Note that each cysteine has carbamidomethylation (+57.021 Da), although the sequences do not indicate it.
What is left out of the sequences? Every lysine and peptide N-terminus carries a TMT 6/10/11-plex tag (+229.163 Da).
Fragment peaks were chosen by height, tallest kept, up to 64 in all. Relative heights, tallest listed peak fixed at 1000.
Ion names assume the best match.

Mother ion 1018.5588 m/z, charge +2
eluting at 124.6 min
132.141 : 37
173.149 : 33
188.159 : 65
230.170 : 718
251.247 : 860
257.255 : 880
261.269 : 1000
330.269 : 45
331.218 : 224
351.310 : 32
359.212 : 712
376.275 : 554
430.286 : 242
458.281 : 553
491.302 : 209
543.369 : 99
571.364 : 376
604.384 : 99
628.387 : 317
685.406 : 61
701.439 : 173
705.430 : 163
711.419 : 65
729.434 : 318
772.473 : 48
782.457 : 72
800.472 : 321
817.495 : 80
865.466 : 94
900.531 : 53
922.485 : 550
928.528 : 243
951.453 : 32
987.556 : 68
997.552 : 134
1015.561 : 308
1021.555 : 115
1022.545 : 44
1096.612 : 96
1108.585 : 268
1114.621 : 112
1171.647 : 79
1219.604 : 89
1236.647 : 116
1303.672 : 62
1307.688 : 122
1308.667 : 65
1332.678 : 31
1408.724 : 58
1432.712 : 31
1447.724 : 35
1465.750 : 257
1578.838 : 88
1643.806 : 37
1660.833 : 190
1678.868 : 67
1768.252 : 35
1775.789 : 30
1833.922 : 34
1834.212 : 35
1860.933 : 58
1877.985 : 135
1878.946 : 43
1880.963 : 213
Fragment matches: 230.170 -> intact tag | 359.212 -> b1 | 376.275 -> y1 | 458.281 -> b2 | 922.485 -> y6 | 571.364 -> b3 | 800.472 -> b6 | 729.434 -> b5 | 628.387 -> b4 | 1015.561 -> b8 | 1108.585 -> y8 | 1465.750 -> y12 | 928.528 -> b7 | 430.286 -> a2 | 331.218 -> a1 | 491.302 -> y2 | 1660.833 -> b14 | 701.439 -> a5 | 705.430 -> y4 | 997.552 -> b8-H2O | 1307.688 -> y10 | 1236.647 -> y9 | 1021.555 -> y7 | 1114.621 -> b9 | 604.384 -> y3 | 543.369 -> a3 | 1096.612 -> b9-H2O | 865.466 -> y5 | 1219.604 -> y9-NH3 | 1578.838 -> y13 | 1171.647 -> b10 | 782.457 -> b6-H2O | 711.419 -> b5-H2O | 1408.724 -> y11 | 900.531 -> a7 | 772.473 -> a6 | 1643.806 -> b14-NH3 | 1447.724 -> y12-H2O | 1432.712 -> b12
ID: EVLGTAQSVGCTIDK
Posterior probability: 99%
Close rivals: none found
PTMs: only the fixed ones; Molecular formula: C81[13C]8H152N20[15N]2O29S; Monoisotopic mass: 2035.1025 Da; From protein: Large ribosomal subunit protein uL11 (MGAL_10B088256, A0A8B6CEW5); Residues: 131-145; Species: Mytilus galloprovincialis; Measured neutral mass: 2035.103 Da; Stretches of unproven order: none

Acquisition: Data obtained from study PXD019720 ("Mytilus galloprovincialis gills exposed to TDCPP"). The biological source of the sample is Mytilus galloprovincialis. Sample conditions: run type: fraction series; material: gills; mixed conditions: control, solvent control (acetone) and TDCPP 10 µg/L at 7 and 28 days; extract: high pH reversed-phase peptide fraction; fraction: fraction 4. Digested with trypsin. What were the spectra measured on? LTQ Orbitrap Elite.